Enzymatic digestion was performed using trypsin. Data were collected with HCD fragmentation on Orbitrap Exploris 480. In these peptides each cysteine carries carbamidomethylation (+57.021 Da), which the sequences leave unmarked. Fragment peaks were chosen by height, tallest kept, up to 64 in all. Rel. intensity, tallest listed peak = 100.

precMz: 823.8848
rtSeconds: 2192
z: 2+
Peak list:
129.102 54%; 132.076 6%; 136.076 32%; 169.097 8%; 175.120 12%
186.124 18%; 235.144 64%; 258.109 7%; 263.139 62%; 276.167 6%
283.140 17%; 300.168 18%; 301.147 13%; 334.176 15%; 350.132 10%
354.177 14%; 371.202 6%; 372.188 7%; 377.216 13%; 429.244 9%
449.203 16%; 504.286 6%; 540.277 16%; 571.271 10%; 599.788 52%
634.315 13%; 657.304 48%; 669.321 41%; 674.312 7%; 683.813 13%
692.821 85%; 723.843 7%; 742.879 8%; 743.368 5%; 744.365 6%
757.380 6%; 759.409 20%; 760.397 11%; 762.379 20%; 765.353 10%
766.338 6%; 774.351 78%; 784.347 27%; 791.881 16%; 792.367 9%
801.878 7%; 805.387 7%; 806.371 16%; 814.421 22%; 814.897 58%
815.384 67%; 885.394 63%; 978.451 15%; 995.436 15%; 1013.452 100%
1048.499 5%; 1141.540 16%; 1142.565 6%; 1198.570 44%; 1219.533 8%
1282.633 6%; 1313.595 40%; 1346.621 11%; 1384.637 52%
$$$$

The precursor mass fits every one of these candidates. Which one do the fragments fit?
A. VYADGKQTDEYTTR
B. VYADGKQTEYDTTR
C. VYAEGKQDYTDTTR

Option A.

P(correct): 0.99
Matched peaks:
Imm-Y: 136.076
y1: 175.120
GK internal: 186.124
a2: 235.144
b2: 263.139
y2: 276.167
b3: 334.176
YAD internal: 350.132
ADGK internal: 372.188
y3: 377.216
b4: 449.203
y4: 540.277
y10²⁺: 599.788
b6: 634.315
y11²⁺: 657.304
y5: 669.321
y12-H2O²⁺: 683.813
y12²⁺: 692.821
b7-H2O: 744.365
b7: 762.379
y13-H2O²⁺: 765.353
y6-H2O: 766.338
y13²⁺: 774.351
y6: 784.347
y7: 885.394
b9: 978.451
y8-H2O: 995.436
y8: 1013.452
y9: 1141.540
y10: 1198.570
y11: 1313.595
y12: 1384.637